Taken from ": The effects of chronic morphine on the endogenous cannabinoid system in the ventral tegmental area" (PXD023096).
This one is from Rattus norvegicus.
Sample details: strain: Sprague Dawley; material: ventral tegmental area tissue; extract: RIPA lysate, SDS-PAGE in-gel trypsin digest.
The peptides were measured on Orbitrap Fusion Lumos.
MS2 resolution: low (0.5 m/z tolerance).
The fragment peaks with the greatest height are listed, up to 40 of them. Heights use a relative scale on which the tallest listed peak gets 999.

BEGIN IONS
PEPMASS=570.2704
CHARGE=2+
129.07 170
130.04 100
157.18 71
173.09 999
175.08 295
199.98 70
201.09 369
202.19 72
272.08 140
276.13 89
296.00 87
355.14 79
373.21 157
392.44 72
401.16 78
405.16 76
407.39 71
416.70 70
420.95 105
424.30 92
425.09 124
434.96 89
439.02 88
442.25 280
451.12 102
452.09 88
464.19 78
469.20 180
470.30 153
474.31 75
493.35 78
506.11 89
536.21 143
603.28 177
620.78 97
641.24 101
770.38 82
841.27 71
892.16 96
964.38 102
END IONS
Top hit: SLAEAKS[Phospho]PEK, probability 99%
Modifications: phosphorylation on S7; Chemical formula: C45H79N12O20P; Calculated monoisotopic mass: 1138.5271 Da; Precursor error: -0.8 ppm; Intensity explained: 49%; Backbone bonds with an ion: 5 of 9; Protein: Neurofilament heavy polypeptide (Nefh, P16884); Residues: 776-785; Residues whose order the peaks leave open: S1-L2, A5-S7, E9-K10
Peak annotations: 129.07: y1-H2O, 173.09: a2, 201.09: b2, 272.08: b3, 276.13: y2, 355.14: y3-H2O, 373.21: y3, 401.16: b4, 434.96: y7^2+, 442.25: y4-H3PO4, 641.24: y6-H3PO4, 770.38: y7-H3PO4, 841.27: y8-H3PO4